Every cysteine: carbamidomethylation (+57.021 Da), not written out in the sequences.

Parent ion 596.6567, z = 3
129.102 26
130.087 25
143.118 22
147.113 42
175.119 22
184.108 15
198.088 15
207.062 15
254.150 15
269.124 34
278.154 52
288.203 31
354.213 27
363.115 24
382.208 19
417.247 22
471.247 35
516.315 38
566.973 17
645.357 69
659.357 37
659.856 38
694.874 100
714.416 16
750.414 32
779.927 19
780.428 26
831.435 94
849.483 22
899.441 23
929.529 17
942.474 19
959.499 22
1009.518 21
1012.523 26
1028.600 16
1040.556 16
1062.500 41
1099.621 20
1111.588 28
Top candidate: AGTGIASMAVARPDLVMK (good, 90%)
Monoisotopic mass: 1786.9434 Da; Mass error: +2.7 ppm; Intensity explained: 39%; Bonds covered: 8 of 17; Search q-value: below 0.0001; Neutral mass: 1786.948 Da
Fragment annotation:
m/z 129.102: y1-18
m/z 130.087: y1-17
m/z 147.113: y1
m/z 269.124: b4-18
m/z 278.154: y2
m/z 382.208: b5-18
m/z 659.357: y12^2
m/z 659.856: y12^2+i
m/z 694.874: y13^2
m/z 779.927: y15^2
m/z 780.428: y15^2+i
m/z 929.529: y8
m/z 1028.600: y9
m/z 1099.621: y10

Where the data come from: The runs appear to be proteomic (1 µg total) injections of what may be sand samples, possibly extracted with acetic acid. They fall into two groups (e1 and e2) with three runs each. Proteolytic enzyme: trypsin. These are HCD spectra.